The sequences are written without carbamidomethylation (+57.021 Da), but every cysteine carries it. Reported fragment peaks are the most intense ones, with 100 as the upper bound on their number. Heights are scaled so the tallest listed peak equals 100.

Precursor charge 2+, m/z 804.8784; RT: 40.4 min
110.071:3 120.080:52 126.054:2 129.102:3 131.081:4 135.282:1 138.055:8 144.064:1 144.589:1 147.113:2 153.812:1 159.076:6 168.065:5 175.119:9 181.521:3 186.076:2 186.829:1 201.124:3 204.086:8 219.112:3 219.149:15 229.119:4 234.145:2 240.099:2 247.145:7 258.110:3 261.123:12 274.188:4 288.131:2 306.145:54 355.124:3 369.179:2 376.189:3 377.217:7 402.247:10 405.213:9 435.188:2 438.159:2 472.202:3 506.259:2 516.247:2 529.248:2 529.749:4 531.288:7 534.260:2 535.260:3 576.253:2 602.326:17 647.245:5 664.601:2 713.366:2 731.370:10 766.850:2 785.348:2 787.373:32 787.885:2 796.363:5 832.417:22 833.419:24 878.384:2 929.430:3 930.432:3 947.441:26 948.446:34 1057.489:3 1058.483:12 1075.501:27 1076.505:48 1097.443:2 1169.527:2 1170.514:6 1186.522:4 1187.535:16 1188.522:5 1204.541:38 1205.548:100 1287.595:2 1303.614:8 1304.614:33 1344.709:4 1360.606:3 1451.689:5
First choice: SAFVEQDTEAEQVR 0.99
Elemental formula: C67H105N19O27; Monoisotopic mass: 1607.7427 Da; Precursor mass error: -0.3 ppm; Explained intensity: 49%; Cleavages seen: 12 of 13; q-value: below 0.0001; Protein's organism: Toxoplasma gondii; Observed mass: 1607.742 Da; Residues whose order the peaks leave open: S1-A2
Annotation:
- b3, 306.15
- immonium F, 120.08
- y10, 1204.54
- y9, 1075.50
- y8, 947.44
- y7, 832.42
- y5, 602.33
- internal-FV-CO, 219.15
- y9-NH3, 1058.48
- y3, 402.25
- y6, 731.37
- y1, 175.12
- b4, 405.21
- y11, 1303.61
- y4, 531.29
- a4, 377.22
- internal-FV, 247.15
- b2, 159.08
- prec-NH3 2+, 796.36
- y2, 274.19
- a2, 131.08
- internal-VE, 229.12
- y9-H2O, 1057.49
- internal-VE-CO, 201.12
- internal-FVE, 376.19
- y8-H2O M+1, 930.43
- internal-EQ, 258.11
- internal-VEQD, 472.20
- y8-H2O, 929.43
- internal-AF, 219.11
- internal-EQ-H2O, 240.10
- b8, 878.38
- a5, 506.26
- b3-H2O, 288.13
- b5-H2O, 516.25
- b5, 534.26
- y9-H2O 2+, 529.25

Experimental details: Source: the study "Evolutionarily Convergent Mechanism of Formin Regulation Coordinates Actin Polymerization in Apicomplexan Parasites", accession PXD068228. Sample origin: Toxoplasma gondii ME49. Experimental condition: strain: ME49; extract: in-gel tryptic digest. The proteins underwent trypsin digestion. Instrument for these spectra: Orbitrap Eclipse.